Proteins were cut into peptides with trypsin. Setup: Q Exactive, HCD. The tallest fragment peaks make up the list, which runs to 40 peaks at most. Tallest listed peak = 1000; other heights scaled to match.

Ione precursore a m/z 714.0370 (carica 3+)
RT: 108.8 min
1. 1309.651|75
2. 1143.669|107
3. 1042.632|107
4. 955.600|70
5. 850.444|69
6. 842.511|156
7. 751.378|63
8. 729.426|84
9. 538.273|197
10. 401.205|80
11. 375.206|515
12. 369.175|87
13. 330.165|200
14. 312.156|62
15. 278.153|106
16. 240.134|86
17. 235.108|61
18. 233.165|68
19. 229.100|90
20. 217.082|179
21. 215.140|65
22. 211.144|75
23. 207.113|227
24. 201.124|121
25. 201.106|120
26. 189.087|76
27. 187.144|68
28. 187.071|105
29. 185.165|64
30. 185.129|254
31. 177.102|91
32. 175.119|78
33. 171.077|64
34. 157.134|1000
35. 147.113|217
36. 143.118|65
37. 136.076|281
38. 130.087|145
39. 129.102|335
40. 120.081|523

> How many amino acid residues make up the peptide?
19 residues long.

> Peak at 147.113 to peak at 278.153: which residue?
The residue matching the gap of 131.040 is methionine (M), residue mass 131.040.

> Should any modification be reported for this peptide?
No.

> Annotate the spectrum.
y1 (147.113); y2 (278.153); y3 (375.206); y4 (538.273); y6 (751.378); y7 (850.444); y11 (1309.651); b2 (185.129); b4 (401.205); y1-H2O (129.102); y1-NH3 (130.087); a2 (157.134); internal IT-CO (187.144); internal TD-CO (189.087); internal PM-CO (201.106); internal LS (201.124); internal IT (215.140); internal TD (217.082); internal PM (229.100); internal ITD-H2O (312.156); internal ITD (330.165); imm. F (120.081); imm. Y (136.076)

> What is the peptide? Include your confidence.
1) AITDLFGLSEDKVNVYPMK - 0.99

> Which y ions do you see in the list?
y1, y2, y3, y4, y6, y7 and y11.

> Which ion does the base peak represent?
What appears at m/z 157.134 is a2, namely the first 2 residues (AI), charge 1+, minus CO.

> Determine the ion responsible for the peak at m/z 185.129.
Ion: b2. m/z: 185.129. Corresponds to the first 2 residues (AI), charge 1+.

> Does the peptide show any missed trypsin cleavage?
Total missed: 1 (after K12).